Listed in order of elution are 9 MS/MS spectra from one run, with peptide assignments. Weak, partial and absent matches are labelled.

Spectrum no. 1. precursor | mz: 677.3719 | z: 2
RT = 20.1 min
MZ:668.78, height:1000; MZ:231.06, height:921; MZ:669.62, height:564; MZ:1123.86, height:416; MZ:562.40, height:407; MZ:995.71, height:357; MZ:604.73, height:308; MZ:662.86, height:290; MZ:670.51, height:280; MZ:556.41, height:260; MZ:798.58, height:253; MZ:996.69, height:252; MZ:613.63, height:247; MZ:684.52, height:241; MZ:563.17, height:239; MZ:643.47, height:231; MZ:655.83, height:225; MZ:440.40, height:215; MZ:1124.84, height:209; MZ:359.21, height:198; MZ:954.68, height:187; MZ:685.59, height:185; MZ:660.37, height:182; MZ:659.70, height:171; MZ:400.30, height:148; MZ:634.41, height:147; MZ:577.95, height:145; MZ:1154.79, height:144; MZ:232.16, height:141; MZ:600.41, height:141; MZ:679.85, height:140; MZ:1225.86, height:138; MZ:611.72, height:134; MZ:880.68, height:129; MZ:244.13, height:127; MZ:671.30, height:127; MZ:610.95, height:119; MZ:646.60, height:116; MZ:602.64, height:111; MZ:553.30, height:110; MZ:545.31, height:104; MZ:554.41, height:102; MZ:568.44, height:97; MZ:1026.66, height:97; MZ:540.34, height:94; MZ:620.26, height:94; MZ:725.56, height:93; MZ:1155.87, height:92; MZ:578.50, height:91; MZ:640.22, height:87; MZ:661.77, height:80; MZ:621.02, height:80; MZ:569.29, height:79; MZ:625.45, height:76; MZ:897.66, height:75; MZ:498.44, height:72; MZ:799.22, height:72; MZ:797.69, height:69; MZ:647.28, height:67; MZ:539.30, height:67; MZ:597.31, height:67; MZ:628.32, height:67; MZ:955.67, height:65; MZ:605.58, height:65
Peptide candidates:
1) KAAEGVKPVDKPD: high, 99%
Formula: C59H100N16O20; Mass error: -0.5 ppm; Order not fixed by the main ion series: A3-E4, P8-V9
Ion assignments: 231.06 is y2 | 359.21 is y3 | 400.30 is b4 | 440.40 is b5-17 or y8-18^2 | 498.44 is b10^2 | 539.30 is b6-17 | 556.41 is b6 | 562.40 is b11^2 | 577.95 is y11^2 | 610.95 is b12^2 | 613.63 is y12^2 | 668.78 is precursor-18^2 | 684.52 is b7 | 798.58 is y7 | 880.68 is b9 | 897.66 is y8 | 954.68 is y9 | 955.67 is y9 isotope | 995.71 is b10 | 996.69 is b10 isotope | 1123.86 is b11 | 1124.84 is b11 isotope | 1154.79 is y11 | 1155.87 is y11 isotope | 1225.86 is y12

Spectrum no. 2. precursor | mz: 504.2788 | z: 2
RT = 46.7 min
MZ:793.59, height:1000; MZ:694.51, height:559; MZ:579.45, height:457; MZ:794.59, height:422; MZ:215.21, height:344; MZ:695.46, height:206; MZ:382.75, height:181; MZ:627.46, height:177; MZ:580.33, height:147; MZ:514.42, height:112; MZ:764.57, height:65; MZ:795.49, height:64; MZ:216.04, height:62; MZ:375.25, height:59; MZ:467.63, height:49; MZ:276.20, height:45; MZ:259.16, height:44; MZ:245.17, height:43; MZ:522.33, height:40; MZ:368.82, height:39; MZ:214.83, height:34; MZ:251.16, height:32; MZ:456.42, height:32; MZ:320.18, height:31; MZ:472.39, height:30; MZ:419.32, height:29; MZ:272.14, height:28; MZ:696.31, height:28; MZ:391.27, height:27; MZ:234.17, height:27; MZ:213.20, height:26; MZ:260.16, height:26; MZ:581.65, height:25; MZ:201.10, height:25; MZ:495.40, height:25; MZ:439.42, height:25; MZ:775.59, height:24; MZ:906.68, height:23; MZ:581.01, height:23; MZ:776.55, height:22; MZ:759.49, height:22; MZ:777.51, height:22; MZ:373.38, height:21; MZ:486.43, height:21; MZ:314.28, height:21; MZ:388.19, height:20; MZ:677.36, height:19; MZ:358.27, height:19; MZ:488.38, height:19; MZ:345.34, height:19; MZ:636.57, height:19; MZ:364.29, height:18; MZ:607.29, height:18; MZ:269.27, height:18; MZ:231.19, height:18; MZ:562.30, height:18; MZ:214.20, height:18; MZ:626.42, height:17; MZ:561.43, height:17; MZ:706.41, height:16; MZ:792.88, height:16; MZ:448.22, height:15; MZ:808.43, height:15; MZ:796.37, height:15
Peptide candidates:
1) TLVDGFVTR: high, 99%
Formula: C45H74N12O14; Mass error: -1.7 ppm; Order not fixed by the main ion series: T8-R9
Ion assignments: 215.21 is b2 | 259.16 is y2-17 | 276.20 is y2 | 314.28 is b3 | 375.25 is y3 | 486.43 is b5 | 522.33 is y4 | 579.45 is y5 | 580.33 is y5 isotope | 694.51 is y6 | 695.46 is y6 isotope | 775.59 is y7-18 | 793.59 is y7 | 794.59 is y7 isotope | 906.68 is y8

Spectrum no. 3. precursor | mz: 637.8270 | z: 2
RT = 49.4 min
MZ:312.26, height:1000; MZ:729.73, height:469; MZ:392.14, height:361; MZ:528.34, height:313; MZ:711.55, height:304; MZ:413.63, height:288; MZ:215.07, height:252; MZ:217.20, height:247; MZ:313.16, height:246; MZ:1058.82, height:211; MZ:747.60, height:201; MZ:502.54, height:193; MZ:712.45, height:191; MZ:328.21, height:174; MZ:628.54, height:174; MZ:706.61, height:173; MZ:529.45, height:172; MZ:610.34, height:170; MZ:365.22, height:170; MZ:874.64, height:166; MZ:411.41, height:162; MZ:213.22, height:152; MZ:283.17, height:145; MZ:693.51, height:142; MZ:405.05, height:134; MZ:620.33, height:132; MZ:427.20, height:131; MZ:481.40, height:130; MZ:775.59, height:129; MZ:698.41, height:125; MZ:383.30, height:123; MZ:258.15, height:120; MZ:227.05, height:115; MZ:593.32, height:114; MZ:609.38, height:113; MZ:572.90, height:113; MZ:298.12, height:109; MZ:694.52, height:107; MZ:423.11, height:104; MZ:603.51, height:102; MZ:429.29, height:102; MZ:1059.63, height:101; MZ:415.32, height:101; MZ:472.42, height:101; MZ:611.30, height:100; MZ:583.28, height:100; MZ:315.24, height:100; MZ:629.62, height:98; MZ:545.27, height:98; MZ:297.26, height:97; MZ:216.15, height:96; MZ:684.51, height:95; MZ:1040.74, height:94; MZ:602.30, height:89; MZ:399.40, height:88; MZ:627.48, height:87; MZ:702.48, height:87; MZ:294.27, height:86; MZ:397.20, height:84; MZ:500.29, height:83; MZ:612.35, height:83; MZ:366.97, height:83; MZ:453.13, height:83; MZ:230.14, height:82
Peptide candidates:
1) QSVETTTPVDVV: high, 99%
Formula: C54H91N13O22; Mass error: -0.6 ppm; Order not fixed by the main ion series: Q1-V3, E4-T5, P8-D10
Ion assignments: 217.20 is y2 | 297.26 is b3-18 | 298.12 is b3-17 | 315.24 is b3 | 427.20 is b4-17 | 528.34 is y5 | 545.27 is b5 | 747.60 is b7 | 1058.82 is b10

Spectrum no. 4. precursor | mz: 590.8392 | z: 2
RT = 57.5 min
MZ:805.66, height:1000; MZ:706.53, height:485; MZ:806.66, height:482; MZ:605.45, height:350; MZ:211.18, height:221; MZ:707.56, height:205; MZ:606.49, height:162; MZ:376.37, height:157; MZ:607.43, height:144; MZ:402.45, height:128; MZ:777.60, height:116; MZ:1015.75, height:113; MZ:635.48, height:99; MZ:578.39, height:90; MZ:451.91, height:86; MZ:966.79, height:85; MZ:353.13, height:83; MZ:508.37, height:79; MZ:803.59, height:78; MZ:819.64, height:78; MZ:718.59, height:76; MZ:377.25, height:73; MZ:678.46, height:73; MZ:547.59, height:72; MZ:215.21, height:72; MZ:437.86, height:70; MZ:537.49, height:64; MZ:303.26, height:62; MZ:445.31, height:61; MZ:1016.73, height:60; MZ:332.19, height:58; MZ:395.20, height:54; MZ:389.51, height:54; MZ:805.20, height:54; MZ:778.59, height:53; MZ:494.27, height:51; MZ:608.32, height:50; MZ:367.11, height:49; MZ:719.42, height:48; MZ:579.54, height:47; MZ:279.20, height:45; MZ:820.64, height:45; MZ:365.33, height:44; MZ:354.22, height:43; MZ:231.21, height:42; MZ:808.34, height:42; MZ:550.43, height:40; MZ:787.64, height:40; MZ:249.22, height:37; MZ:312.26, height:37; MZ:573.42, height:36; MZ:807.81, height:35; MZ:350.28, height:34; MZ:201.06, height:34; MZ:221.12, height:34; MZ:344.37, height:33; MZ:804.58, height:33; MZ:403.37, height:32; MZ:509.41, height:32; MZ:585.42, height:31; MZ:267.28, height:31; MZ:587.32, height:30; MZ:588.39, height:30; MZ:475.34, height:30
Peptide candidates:
1) VVIEHGAVPIF: high, 99%
Formula: C57H89N13O14; Mass error: -1.1 ppm; Order not fixed by the main ion series: V1-I3, E4-H5
Ion assignments: 312.26 is b3 | 376.37 is y3 | 451.91 is b9^2 | 475.34 is y4 | 550.43 is a5 | 578.39 is b5 | 585.42 is y6-18 | 635.48 is b6 | 706.53 is b7 | 707.56 is b7 isotope | 777.60 is a8 | 787.64 is b8-18 | 805.66 is b8 | 806.66 is b8 isotope | 1015.75 is b10 | 1016.73 is b10 isotope

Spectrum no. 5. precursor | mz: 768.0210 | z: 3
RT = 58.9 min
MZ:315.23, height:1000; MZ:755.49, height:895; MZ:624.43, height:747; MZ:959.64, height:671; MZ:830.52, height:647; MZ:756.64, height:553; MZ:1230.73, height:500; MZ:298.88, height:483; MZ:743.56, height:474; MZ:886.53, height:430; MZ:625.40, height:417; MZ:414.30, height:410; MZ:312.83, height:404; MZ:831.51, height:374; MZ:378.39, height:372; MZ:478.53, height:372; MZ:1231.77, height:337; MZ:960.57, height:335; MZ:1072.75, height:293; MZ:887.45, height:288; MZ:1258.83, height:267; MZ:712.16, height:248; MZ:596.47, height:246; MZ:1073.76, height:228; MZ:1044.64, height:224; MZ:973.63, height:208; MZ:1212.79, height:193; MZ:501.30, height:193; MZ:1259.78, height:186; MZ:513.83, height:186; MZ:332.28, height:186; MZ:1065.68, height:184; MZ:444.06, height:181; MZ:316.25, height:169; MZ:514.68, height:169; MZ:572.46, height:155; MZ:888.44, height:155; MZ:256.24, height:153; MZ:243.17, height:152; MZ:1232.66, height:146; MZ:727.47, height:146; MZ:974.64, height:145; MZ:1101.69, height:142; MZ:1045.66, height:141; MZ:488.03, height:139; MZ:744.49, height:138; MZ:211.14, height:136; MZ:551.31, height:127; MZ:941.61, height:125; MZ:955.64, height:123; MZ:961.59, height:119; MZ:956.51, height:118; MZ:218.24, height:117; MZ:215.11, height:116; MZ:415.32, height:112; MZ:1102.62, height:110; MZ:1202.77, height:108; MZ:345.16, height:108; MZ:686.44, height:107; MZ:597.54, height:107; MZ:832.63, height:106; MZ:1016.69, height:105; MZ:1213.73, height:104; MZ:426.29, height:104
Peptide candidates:
1) M(+15.99)GINPIMMS(-18.01)AGELESGNAGEPAK: medium, 75%
2) MGINPIM(+15.99)MS(-18.01)AGELESGNAGEPAK: very low, 10%
Ion assignments (top candidate): 218.24 is y2 | 315.23 is y3 | 414.30 is b4-18 | 501.30 is y5 | 551.31 is b11^2 | 572.46 is y6 | 686.44 is y7 | 743.56 is y8 | 744.49 is y8 isotope | 755.49 is b7-18 | 756.64 is b7-18 isotope | 830.52 is y9 | 831.51 is y9 isotope | 886.53 is b8-18 | 887.45 is b8-18 isotope | 941.61 is y10-18 | 955.64 is b9-18 | 959.64 is y10 | 960.57 is y10 isotope | 973.63 is b9 | 974.64 is b9 isotope | 1016.69 is a10 | 1044.64 is b10 | 1045.66 is b10 isotope | 1072.75 is y11 | 1073.76 is y11 isotope | 1101.69 is b11 | 1102.62 is b11 isotope | 1230.73 is b12 | 1231.77 is b12 isotope | 1258.83 is y13 | 1259.78 is y13 isotope

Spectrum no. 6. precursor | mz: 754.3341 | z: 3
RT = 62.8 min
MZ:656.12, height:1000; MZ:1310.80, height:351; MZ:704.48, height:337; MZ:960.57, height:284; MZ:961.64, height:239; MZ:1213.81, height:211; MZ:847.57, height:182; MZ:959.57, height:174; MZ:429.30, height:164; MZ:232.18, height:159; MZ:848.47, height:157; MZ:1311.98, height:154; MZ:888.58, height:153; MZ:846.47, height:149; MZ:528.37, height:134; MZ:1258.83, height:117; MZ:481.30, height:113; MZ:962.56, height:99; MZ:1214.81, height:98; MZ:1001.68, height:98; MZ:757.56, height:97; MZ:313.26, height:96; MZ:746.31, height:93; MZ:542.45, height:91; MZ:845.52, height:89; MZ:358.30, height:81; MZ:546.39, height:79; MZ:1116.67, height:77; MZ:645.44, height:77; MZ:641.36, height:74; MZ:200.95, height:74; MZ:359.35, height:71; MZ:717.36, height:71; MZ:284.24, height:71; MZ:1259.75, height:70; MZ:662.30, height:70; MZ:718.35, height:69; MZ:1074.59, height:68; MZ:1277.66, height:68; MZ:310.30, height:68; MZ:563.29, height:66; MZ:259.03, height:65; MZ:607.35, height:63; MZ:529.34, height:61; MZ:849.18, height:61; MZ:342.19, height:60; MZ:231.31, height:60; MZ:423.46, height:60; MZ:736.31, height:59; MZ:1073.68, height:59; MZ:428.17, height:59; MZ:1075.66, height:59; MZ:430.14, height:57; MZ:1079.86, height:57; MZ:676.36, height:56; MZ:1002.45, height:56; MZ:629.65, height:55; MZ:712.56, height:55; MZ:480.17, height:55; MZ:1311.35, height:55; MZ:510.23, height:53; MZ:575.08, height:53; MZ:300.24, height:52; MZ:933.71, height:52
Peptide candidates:
1) VAEEVIFGDENVTTGASNDFM(+15.99): fairly high, 90%
Formula: C96H145N23O38S; Mass error: -1.6 ppm; Order not fixed by the main ion series: V1-E3, F7-G8, E10-V12, G15-S17, F20-M21
Ion assignments: 300.24 is b3 | 313.26 is y2 | 428.17 is y3 | 429.30 is b4 | 430.14 is b4 isotope | 528.37 is b5 | 529.34 is b5 isotope | 542.45 is y4 | 641.36 is b6 | 757.56 is y7 | 845.52 is b8 | 959.57 is y9 | 960.57 is b9

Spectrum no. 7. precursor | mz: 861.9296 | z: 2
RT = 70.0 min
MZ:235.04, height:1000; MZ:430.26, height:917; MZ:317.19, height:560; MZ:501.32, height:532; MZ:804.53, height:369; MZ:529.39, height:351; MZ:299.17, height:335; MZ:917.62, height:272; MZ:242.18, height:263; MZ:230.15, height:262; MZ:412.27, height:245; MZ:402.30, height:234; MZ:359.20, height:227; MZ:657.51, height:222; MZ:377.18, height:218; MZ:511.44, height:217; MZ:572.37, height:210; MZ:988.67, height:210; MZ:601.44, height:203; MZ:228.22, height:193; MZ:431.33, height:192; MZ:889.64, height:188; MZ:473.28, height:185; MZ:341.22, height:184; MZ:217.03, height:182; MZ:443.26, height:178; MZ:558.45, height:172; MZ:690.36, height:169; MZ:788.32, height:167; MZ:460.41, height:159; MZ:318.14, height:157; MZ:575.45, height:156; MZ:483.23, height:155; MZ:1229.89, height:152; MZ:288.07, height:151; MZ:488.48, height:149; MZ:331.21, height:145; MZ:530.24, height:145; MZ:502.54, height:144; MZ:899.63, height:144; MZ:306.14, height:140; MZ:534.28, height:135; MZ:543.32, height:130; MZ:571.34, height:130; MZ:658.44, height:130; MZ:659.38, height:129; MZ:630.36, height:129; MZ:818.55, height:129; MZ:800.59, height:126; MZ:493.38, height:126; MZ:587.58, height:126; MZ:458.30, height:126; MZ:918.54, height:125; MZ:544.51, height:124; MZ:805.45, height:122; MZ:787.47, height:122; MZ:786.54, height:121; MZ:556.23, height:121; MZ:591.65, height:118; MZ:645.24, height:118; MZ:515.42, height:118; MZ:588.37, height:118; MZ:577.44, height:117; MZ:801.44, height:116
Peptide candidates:
1) STQLVQFLADSGVAASE: high, 99%
Formula: C74H119N19O28; Mass error: -1.5 ppm; Order not fixed by the main ion series: S1-Q3, D10-V13, S16-E17
Ion assignments: 235.04 is y2 | 299.17 is b3-18 | 306.14 is y3 | 317.19 is b3 | 359.20 is y4-18 | 377.18 is y4 | 402.30 is a4 | 412.27 is b4-18 | 430.26 is b4 | 431.33 is b4 isotope | 458.30 is y5-18 | 501.32 is a5 | 511.44 is b5-18 | 529.39 is b5 | 530.24 is b5 isotope | 657.51 is b6 | 786.54 is b7-18 | 787.47 is b7-17 | 804.53 is b7 | 805.45 is b7 isotope | 889.64 is a8 | 899.63 is b8-18 | 917.62 is b8 | 918.54 is b8 isotope | 988.67 is b9

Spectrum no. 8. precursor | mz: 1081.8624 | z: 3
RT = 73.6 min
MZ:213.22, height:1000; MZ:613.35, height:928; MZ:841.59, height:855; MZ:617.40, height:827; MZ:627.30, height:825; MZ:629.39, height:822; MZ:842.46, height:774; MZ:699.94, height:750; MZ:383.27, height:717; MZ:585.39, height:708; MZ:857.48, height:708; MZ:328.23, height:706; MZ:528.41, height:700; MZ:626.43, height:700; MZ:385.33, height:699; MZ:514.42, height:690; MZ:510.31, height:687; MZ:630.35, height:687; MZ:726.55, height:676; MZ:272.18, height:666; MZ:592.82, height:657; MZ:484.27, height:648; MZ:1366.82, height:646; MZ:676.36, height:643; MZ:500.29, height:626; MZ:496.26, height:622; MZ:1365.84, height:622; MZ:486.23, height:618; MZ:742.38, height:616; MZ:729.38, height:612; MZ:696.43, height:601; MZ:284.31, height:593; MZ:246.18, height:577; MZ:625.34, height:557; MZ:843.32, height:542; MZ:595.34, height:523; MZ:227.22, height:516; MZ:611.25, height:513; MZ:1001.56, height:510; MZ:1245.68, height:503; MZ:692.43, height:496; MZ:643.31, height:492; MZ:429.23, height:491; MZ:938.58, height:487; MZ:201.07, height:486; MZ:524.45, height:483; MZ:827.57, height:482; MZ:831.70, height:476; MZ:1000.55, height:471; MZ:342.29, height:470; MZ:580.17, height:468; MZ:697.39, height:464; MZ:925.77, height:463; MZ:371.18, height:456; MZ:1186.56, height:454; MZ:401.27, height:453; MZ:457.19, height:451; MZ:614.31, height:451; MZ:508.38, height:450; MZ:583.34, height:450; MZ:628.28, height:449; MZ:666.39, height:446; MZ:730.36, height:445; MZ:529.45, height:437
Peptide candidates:
1) VLEDGVLDPETTVVSIFPSPM(+15.99)HYAGPTEVQ: fairly high, 90%
Formula: C145H223N33O49S; Mass error: -1.2 ppm; Protein: ATP sulfurylase 1, chloroplastic (APS1, Q9LIK9); Species: Arabidopsis thaliana; Order not fixed by the main ion series: V1-L2, P9-S19, P20-M21, H22-E28, V29-Q30
Ion assignments: 213.22 is b2 | 246.18 is y2 | 342.29 is b3 | 457.19 is b4 | 514.42 is b5 | 613.35 is b6 | 614.31 is b6 isotope | 726.55 is b7 | 841.59 is b8 | 938.58 is b9 or y17^2 | 1001.56 is y9 | 1245.68 is y11 | 1365.84 is y25^2

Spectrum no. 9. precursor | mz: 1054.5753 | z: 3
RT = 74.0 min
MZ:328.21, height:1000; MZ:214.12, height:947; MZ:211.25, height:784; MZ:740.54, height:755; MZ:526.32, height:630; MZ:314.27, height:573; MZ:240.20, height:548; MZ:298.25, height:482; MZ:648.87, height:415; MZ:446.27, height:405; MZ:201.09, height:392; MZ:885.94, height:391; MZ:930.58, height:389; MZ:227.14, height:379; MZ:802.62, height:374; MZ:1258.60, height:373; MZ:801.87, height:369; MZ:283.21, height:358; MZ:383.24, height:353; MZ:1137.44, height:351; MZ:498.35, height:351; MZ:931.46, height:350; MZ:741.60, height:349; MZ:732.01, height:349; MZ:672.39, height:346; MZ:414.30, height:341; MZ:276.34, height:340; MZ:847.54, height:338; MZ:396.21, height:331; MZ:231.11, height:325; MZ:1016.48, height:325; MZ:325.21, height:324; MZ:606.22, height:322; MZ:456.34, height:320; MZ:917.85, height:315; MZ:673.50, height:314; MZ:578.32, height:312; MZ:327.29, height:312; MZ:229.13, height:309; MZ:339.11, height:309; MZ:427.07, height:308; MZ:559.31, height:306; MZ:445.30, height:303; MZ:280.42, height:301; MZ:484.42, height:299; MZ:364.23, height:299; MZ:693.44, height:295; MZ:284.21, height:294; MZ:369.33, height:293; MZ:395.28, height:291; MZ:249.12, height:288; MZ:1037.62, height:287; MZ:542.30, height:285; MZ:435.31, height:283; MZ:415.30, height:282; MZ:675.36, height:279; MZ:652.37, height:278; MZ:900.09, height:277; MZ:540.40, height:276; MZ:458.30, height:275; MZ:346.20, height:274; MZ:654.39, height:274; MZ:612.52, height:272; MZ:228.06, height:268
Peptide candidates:
1) GGVLSYLAEFKPLGDTQKPVTLDFEKPLV: fairly high, 90%
Formula: C148H233N33O43; Mass error: -0.6 ppm; Order not fixed by the main ion series: G1-V3, Y6-F10, K11-Q17, K18-L22, D23-E25, L28-V29
Ion assignments: 214.12 is b3 | 231.11 is y2 | 327.29 is b4 | 328.21 is y3 | 414.30 is b5 | 456.34 is y4 | 693.44 is y12^2 | 847.54 is y7 | 1037.62 is b10

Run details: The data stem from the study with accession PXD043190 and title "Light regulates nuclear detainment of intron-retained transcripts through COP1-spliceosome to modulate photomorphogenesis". Organism(s): Arabidopsis thaliana. The proteins had been digested by trypsin. The measurements used Orbitrap Fusion as the mass spectrometer and HCD for fragmentation. Low-resolution MS/MS; allow 0.5 m/z on fragment masses.